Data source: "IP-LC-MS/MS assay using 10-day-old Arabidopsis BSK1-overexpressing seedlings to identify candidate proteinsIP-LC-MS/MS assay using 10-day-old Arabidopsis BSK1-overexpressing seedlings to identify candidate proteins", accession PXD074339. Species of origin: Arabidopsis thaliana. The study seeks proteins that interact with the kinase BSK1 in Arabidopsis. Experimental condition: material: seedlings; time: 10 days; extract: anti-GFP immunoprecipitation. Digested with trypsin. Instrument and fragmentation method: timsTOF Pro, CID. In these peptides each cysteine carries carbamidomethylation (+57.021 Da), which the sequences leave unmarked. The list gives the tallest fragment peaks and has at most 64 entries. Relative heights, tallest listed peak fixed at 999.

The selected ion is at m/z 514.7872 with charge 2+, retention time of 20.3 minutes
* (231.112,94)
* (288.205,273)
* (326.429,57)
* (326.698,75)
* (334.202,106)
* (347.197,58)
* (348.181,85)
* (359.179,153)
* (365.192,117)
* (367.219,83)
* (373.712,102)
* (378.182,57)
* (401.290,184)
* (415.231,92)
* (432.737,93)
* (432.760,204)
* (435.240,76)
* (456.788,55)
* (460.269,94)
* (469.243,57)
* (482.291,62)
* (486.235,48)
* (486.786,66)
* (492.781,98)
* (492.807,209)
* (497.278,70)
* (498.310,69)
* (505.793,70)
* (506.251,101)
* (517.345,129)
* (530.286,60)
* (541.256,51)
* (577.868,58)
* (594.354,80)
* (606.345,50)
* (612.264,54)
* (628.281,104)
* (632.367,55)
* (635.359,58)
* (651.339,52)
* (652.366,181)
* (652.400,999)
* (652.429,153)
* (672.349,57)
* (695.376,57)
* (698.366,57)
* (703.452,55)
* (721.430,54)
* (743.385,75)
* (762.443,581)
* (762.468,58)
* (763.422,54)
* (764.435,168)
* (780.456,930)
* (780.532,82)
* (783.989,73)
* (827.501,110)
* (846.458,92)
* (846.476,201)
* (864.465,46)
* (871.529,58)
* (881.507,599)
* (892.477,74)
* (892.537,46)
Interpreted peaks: {"y2": 288.205, "y3": 401.290, "y5": 652.400, "y5^2": 326.698, "y6": 780.456, "y7": 881.507, "b5": 628.281, "y4-NH3": 498.310, "y5-NH3": 635.359, "y6-NH3": 763.422, "y7-NH3": 864.465, "y7-NH3^2": 432.737, "b2-H2O": 231.112, "b3-H2O": 359.179, "precursor-H2O^2": 505.793}
Best match: FTQHNLLR (99%)
Calculated mass: 1027.5563 Da; Intensity explained: 45%; Bonds covered: 5 of 7; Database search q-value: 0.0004; Observed mass: 1027.560 Da